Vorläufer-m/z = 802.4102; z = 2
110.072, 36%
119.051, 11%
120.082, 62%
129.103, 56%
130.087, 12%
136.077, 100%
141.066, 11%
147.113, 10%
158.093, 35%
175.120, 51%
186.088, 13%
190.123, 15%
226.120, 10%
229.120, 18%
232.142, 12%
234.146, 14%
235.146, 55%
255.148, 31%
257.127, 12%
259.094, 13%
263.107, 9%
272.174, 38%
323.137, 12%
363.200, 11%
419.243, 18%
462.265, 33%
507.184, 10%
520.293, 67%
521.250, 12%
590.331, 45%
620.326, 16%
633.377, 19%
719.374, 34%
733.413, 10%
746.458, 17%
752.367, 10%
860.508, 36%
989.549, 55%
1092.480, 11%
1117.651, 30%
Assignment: NAADDKENLITFPR (0.99)
Chemical formula: C69H110N20O24
Protein match: Acetyl-coenzyme A thioesterase (ACOT12, Q8WYK0)
Organism: Homo sapiens
Order not shown by the fragments: N1-A2
Matched peaks: 520.293 -> y4+, 120.082 -> imm F, 989.549 -> y8+, 175.120 -> y1+, 272.174 -> y2+, 860.508 -> y7+, 158.093 -> a2+, 255.148 -> y2-NH3+, 1117.651 -> y9+, 633.377 -> y5+, 419.243 -> y3+, 746.458 -> y6+, 186.088 -> b2+, 257.127 -> b3+

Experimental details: Sample origin: Homo sapiens. MS/MS fragmentation: HCD.